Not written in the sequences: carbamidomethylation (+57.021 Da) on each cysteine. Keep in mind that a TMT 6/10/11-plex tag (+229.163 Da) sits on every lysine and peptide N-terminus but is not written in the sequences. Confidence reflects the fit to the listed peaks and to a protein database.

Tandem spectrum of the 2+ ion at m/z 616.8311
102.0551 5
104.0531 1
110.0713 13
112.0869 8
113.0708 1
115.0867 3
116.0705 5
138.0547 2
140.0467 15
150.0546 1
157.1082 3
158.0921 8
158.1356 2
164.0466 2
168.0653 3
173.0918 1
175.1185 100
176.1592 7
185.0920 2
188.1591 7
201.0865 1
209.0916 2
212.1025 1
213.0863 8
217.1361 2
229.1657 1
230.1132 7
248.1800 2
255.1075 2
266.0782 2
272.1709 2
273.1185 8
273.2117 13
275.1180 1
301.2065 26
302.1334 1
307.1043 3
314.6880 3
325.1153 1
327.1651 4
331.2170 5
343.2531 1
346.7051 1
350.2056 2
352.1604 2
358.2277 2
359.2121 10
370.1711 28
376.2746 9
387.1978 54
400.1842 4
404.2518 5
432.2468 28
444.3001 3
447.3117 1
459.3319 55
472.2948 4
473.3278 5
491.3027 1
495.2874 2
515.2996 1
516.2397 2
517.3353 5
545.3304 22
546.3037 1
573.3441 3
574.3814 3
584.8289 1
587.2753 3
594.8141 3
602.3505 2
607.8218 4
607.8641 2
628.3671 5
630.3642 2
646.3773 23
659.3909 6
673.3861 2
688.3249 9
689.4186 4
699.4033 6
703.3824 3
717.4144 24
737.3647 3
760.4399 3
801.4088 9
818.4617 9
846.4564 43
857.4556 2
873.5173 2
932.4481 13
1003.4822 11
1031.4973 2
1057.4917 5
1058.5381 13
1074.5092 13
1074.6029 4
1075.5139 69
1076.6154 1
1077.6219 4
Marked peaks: 175.1185 (y(1)), 387.1978 (y(3)), 516.2397 (y(4)), 587.2753 (y(5)), 688.3249 (y(6)), 801.4088 (y(7)), 932.4481 (y(8)), 301.2065 (b(1)), 432.2468 (b(2)), 545.3304 (b(3)), 646.3773 (b(4)), 717.4144 (b(5)), 846.4564 (b(6)), 1058.5381 (b(8)), 157.1082 (y(1)-H2O), 158.0921 (y(1)-NH3), 273.1185 (y(2)-NH3), 370.1711 (y(3)-NH3), 628.3671 (b(4)-H2O), 699.4033 (b(5)-H2O), 273.2117 (a(1)), 404.2518 (a(2)), 517.3353 (a(3)), 689.4186 (a(5)), 818.4617 (a(6)), 607.8218 (parent-H2O 2+), 173.0918 (int TA), 185.0920 (int PD-CO), 201.0865 (int AE), 213.0863 (int PD), 302.1334 (int TAE), 102.0551 (Imm-E), 104.0531 (Imm-M), 112.0869 (Imm-R-NH3)
Top hit: AMITAEPDR
Certainty: almost certain
Mass error: +3.5 ppm; Share of listed intensity explained: 59%; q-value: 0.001; From protein: Alanine--tRNA ligase (NEMVEDRAFT_v1g189992, A7SHU9); Species: Nematostella vectensis; Precursor neutral mass: 1231.648 Da

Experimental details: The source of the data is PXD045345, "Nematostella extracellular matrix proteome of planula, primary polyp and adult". Sample from Nematostella vectensis. Protein cleavage by trypsin. Source instrument: Q Exactive.